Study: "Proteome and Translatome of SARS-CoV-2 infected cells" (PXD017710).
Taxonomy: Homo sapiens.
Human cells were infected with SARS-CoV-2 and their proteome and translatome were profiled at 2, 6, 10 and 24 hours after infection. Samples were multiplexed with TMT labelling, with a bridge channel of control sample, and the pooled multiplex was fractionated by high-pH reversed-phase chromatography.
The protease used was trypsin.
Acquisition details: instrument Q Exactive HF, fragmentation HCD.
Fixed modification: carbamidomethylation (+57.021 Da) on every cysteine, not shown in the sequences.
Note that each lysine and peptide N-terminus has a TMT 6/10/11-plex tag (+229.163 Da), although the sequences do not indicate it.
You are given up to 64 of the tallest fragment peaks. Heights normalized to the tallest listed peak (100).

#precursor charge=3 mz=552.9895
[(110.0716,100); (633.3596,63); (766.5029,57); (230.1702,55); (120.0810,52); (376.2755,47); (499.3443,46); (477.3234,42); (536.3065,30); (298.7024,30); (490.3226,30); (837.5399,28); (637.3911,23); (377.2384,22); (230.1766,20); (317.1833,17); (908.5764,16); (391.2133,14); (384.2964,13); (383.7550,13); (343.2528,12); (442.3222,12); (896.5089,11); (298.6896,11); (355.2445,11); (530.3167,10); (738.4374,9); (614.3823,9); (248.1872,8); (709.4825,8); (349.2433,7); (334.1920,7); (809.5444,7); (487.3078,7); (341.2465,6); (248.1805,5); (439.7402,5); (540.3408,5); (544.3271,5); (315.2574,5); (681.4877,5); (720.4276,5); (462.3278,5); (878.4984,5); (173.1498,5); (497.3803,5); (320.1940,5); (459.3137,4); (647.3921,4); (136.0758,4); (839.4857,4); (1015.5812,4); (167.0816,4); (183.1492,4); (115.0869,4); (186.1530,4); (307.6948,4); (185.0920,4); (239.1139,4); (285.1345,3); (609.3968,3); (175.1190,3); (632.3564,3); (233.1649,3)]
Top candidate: FLFTTGFHTK - 0.99
Elemental formula: C75[13C]8H123N15[15N]2O18
Calculated monoisotopic mass: 1655.9441 Da
Mass error: +1.5 ppm
Bonds covered: 9 of 9
Precursor neutral mass: 1655.947 Da
Order not fixed by the main ion series: none
Fragment assignments: y1+ +K 376.28; y2+ +T 477.32; y3+ +H 614.38; y3++ 307.69; b1+ +F 377.24; b2+ +L 490.32; b3+ +F 637.39; b4+ +T 738.44; b5+ +T 839.49; b6+ +G 896.51; y2-H2O+ 459.31; y3-H2O++ 298.69; y9-NH3++ 632.36; b4-H2O+ 720.43; b6-H2O+ 878.50; a1+ 349.24; a2+ 462.33; a3+ 609.40; internal HT 239.11; internal FH 285.13; imm(H) 110.07; imm(F) 120.08; intact tag 230.17